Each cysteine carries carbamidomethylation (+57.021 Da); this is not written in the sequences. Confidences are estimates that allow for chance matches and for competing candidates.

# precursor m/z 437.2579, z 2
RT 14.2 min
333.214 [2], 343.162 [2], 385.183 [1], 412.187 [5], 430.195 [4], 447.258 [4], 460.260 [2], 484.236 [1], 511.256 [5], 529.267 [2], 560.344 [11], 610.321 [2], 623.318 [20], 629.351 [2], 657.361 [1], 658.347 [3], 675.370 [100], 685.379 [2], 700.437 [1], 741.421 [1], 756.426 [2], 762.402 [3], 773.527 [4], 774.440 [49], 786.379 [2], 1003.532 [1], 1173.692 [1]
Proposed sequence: VVDLNSVK, probability 0.99
PTMs: none
Chemical formula: C38H68N10O13
Theoretical neutral mass: 872.4967 Da
Bonds covered: 5 of 7
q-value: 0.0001
Order taken from the database: S6-K8
Matched peaks: 333.214: y3; 343.162: DLN internal; 430.195: DLNS internal; 447.258: y4; 560.344: y5; 610.321: b6-H2O; 657.361: y6-H2O; 658.347: y6-NH3; 675.370: y6; 756.426: y7-H2O; 774.440: y7

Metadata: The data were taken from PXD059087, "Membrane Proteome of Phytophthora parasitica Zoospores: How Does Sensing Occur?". Species: Phytophthora nicotianae. Conditions of this sample: material: zoospore flagella membrane fraction; time: zoospore stage; medium: V8 liquid medium, then 2% water agar for 7 days, zoospores released in water; extract: membrane-enriched (Mem-PER), SDS-PAGE gel band in-gel tryptic digest. Peptides were generated by digestion with trypsin. MS/MS acquired on timsTOF Pro.